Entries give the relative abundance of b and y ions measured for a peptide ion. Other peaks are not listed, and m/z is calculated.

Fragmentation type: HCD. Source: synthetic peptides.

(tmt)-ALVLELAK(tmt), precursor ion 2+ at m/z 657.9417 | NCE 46
301.2073|1.000 "b1"
376.2757|0.290 "y1"
414.2914|0.960 "b2"
447.3128|0.260 "y2"
513.3598|0.620 "b3"
560.3969|0.180 "y3"
626.4438|0.280 "b4"
689.4395|0.100 "y4"
755.4865|0.310 "b5"
802.5236|0.100 "y5"
868.5705|0.050 "b6"
901.5920|0.030 "y6"
939.6076|0.010 "b7"
1014.6760|0.010 "y7"

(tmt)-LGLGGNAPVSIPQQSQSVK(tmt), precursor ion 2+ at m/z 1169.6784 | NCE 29
343.2543|0.070 "b1"
376.2757|0.190 "y1"
400.2757|0.040 "b2"
475.3441|0.050 "y2"
513.3598|0.090 "b3"
562.3762|0.090 "y3"
570.3813|0.040 "b4"
627.4027|0.040 "b5"
690.4348|0.050 "y4"
741.4457|0.160 "b6"
763.9406|0.010 "y12²⁺"
777.4668|0.100 "y5"
812.4828|0.330 "b7"
905.5254|0.060 "y6"
909.5355|0.020 "b8"
998.5549|0.020 "y18²⁺"
1008.6039|0.150 "b9"
1033.5840|0.020 "y7"
1095.6360|0.230 "b10"
1130.6367|1.000 "y8"
1208.7201|0.520 "b11"
1243.7208|0.060 "y9"
1330.7528|0.150 "y10"
1429.8212|0.020 "y11"
1433.8314|0.030 "b13"
1526.8740|0.220 "y12"
1561.8900|0.030 "b14"
1597.9111|0.040 "y13"
1648.9220|0.010 "b15"
1711.9540|0.010 "y14"
1768.9755|0.010 "y15"
1776.9806|0.020 "b16"
1825.9969|0.030 "y16"
1864.0126|0.010 "b17"
1963.0811|0.030 "b18"
1996.1024|0.020 "y18"

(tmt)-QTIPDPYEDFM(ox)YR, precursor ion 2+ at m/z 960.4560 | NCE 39
175.1190|0.200 "y1"
338.1823|0.100 "y2"
358.2288|0.630 "b1"
459.2765|1.000 "b2"
572.3605|0.540 "b3"
632.2861|0.070 "y4"
669.4133|0.010 "b4"
747.3130|0.010 "y5"
784.4402|0.490 "b5"
1044.5563|0.010 "b7"
1136.4717|0.070 "y8"
1288.6259|0.020 "b9"

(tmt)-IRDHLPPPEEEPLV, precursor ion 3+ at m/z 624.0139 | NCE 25
118.0863|0.020 "y1"
231.1703|0.030 "y2"
328.2231|0.270 "y3"
432.7663|0.040 "b5²⁺"
481.2927|0.020 "b6²⁺"
529.8190|0.010 "b7²⁺"
614.3823|0.020 "b3"
642.8668|0.100 "b9²⁺"
707.3880|0.140 "b10²⁺"
771.9093|1.000 "b11²⁺"
820.4357|0.020 "b12²⁺"
864.5253|0.020 "b5"
876.9777|0.080 "b13²⁺"

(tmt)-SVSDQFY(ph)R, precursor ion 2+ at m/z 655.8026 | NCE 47
175.1190|0.830 "y1"
317.2022|0.590 "b1"
416.2707|0.300 "b2"
418.1486|0.140 "y2"
503.3027|0.210 "b3"
565.2170|0.090 "y3"
618.3297|1.000 "b4"
693.2756|0.070 "y4"
746.3882|0.240 "b5"
808.3026|0.020 "y5"
893.4566|0.040 "b6"
895.3346|0.040 "y6"
994.4030|0.020 "y7"

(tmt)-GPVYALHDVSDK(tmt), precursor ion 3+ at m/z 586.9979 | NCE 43
287.1917|0.180 "b1"
376.2757|0.680 "y1"
384.2444|0.050 "b2"
465.2481|0.060 "y6²⁺"
483.3128|0.520 "b3"
491.3027|0.150 "y2"
541.7952|0.150 "b8²⁺"
578.3347|0.390 "y3"
646.3762|0.850 "b4"
677.4031|0.350 "y4"
717.4133|1.000 "b5"
792.4301|0.320 "y5"
830.4974|0.370 "b6"
929.4890|0.080 "y6"

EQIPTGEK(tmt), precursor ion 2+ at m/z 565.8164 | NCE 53
258.1085|0.930 "b2"
371.1925|0.035 "b3"
376.2757|1.000 "y1"
505.3183|0.228 "y2"
562.3398|0.790 "y3"
663.3875|0.649 "y4"
760.4402|0.298 "y5"